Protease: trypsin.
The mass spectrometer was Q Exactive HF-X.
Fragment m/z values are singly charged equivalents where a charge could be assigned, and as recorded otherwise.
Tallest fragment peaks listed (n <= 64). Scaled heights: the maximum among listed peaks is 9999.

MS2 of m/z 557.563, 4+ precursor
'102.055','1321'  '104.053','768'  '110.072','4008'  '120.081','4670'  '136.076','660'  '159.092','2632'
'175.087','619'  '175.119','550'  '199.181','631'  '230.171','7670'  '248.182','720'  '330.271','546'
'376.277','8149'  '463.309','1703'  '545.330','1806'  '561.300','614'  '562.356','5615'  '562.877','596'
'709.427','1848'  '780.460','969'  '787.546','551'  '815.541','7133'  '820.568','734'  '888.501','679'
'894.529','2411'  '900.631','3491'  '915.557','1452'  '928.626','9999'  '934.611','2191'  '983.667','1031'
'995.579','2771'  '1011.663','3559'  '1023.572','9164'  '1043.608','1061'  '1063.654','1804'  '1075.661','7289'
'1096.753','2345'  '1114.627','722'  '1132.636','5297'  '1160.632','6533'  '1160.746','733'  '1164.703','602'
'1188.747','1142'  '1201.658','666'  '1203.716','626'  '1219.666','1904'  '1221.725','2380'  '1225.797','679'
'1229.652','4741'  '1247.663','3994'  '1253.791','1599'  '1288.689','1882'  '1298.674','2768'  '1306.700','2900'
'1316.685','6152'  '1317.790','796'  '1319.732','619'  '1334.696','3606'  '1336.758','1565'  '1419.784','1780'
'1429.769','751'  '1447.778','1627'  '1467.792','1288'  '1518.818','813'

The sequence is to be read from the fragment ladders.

The 4+ precursor at m/z 557.563 corresponds to a neutral mass of 2226.223 Da.

Series: y; read from: C-terminus; start: water plus a proton (19.018):
y1 376.277: +357.259 = K(+229.16)
y2 562.356: +186.079 = W
y3 709.427: +147.071 = F
y4 780.460: +71.033 = A
Beyond the last y ion, up to the whole peptide (MH+): 1446.77 = a stretch of undetermined residues

b series read N-terminus first; origin at a proton (1.007):
b? 894.529: +893.522 = a stretch of undetermined residues
b? 1023.572: +129.043 = E
b? 1160.632: +137.060 = H
b? 1247.663: +87.031 = S
b? 1334.696: +87.033 = S
b? 1447.778: +113.082 = L/I
b? 1518.818: +71.040 = A
Going from the last b ion to the whole peptide (MH+ minus water): 690.40 = a stretch of undetermined residues

The steps fix [893.522]EHSSLAFWK[+229.1629], where a mass stands for residues that they leave open. I and L are not distinguished.

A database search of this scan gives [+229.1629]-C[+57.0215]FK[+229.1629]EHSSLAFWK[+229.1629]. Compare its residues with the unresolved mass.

[+229.1629]-C[+57.0215]FK[+229.1629] weighs 893.520, for the gap of 893.522.
Total: 2226.223 Da calculated, 2226.223 Da from the precursor.

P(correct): 99%
Peaks accounted for:
imm. E 102.055
imm. H 110.072
imm. F 120.081
imm. W 159.092
tag ion 230.171
y1 376.277
y2-NH3 545.330
y2 562.356
y3 709.427
y4 780.460
b3 894.529
a4 995.579
b4 1023.572
a5 1132.636
b5 1160.632
a6 1219.666
b6-H2O 1229.652
b6 1247.663
a7 1306.700
b7-H2O 1316.685
b7 1334.696
a8 1419.784
b8-H2O 1429.769
b8 1447.778
b9 1518.818